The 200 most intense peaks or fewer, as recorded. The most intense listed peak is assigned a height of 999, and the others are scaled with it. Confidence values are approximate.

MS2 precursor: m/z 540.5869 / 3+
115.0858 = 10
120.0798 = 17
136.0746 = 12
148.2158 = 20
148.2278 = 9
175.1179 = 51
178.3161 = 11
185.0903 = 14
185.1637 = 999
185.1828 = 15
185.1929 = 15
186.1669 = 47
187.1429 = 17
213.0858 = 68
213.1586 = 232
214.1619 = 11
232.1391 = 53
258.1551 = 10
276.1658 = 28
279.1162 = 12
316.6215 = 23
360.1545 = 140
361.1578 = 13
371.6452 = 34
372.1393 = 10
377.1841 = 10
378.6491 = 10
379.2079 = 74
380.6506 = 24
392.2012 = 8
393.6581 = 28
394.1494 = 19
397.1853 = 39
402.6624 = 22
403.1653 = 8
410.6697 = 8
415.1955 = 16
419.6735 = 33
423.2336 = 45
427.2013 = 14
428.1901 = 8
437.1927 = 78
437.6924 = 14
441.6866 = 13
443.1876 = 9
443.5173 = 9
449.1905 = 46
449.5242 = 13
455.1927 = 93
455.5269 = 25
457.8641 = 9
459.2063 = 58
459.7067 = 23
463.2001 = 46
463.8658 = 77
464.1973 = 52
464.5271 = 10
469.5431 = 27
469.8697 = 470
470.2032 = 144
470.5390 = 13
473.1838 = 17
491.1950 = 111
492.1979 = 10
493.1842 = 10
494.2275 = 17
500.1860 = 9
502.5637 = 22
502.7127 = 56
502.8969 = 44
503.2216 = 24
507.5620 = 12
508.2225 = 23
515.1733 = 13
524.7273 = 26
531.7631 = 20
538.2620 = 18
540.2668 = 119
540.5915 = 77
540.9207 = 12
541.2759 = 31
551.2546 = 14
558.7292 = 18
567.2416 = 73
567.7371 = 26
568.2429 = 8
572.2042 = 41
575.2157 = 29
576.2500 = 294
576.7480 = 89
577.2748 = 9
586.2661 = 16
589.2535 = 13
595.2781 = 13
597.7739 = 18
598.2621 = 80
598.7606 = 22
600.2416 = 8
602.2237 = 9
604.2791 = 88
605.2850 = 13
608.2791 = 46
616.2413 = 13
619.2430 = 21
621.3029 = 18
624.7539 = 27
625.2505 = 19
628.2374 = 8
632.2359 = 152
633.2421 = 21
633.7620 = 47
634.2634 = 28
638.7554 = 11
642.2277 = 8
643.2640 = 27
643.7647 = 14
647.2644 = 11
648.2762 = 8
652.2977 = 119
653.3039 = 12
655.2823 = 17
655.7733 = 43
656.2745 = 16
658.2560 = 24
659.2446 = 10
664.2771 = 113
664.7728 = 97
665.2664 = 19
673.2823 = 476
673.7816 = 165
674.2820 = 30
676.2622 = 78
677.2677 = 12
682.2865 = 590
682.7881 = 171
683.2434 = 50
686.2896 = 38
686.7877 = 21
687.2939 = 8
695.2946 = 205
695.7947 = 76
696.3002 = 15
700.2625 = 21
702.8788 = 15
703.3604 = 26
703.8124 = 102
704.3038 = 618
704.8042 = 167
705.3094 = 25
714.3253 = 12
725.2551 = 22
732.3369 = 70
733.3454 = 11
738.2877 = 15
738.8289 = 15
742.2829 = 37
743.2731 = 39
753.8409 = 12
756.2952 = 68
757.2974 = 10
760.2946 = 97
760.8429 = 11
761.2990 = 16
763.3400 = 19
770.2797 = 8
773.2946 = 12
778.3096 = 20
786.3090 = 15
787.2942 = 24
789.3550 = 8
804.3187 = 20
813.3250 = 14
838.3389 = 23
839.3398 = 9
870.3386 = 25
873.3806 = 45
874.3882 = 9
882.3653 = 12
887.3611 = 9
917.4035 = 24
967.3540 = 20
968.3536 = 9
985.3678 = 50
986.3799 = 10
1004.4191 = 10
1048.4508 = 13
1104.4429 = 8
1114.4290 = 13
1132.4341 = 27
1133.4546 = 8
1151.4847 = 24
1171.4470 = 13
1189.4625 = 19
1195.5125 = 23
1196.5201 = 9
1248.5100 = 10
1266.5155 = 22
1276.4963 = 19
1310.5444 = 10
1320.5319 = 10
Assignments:
mz,ion
175.1179,y(1)
276.1658,y(2)
423.2336,y(3)
619.2430,y(5)
676.2622,y(6)
804.3187,y(7)
402.6624,y(7)²⁺
917.4035,y(8)
459.2063,y(8)²⁺
1048.4508,y(9)
524.7273,y(9)²⁺
1195.5125,y(10)
598.2621,y(10)²⁺
1310.5444,y(11)
655.7733,y(11)²⁺
704.3038,y(12)²⁺
469.8697,y(12)³⁺
760.8429,y(13)²⁺
507.5620,y(13)³⁺
213.1586,b(2)
258.1551,y(2)-H2O
602.2237,y(5)-NH3
658.2560,y(6)-H2O
659.2446,y(6)-NH3
786.3090,y(7)-H2O
787.2942,y(7)-NH3
393.6581,y(7)-H2O²⁺
394.1494,y(7)-NH3²⁺
589.2535,y(10)-H2O²⁺
647.2644,y(11)-NH3²⁺
695.2946,y(12)-H2O²⁺
185.1637,a(2)
360.1545,int. PDF
392.2012,int. FML
491.1950,int. PDFM
604.2791,int. PDFML
732.3369,int. PDFMLQ
120.0798,imm. F
186.1669,a(2) iso1
214.1619,b(2) iso1
361.1578,int. PDF iso1
403.1653,y(7)²⁺ iso1
459.7067,y(8)²⁺ iso1
470.2032,y(12)³⁺ iso1
470.5390,y(12)³⁺ iso2
492.1979,int. PDFM iso1
598.7606,y(10)²⁺ iso1
605.2850,int. PDFML iso1
656.2745,y(11)²⁺ iso1
677.2677,y(6) iso1
695.7947,y(12)-H2O²⁺ iso1
696.3002,y(12)-H2O²⁺ iso2
704.8042,y(12)²⁺ iso1
705.3094,y(12)²⁺ iso2
733.3454,int. PDFMLQ iso1
1196.5201,y(10) iso1
Peptide call: VIPDFMLQGGDFTR with an aluminium ion in place of three protons (+23.958 Da) (unlocalised) 0.90
Neutral mass: 1618.739 Da

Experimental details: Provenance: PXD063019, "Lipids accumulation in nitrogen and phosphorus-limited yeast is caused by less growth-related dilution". Organisms in this study: Yarrowia lipolytica and Rhodotorula toruloides. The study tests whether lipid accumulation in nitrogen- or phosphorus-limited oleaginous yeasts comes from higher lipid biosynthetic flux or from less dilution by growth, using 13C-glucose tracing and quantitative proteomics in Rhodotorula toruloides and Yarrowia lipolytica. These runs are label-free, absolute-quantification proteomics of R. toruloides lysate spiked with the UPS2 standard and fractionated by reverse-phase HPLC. Digestion of the proteins employed trypsin. Note that fragmentation was by HCD.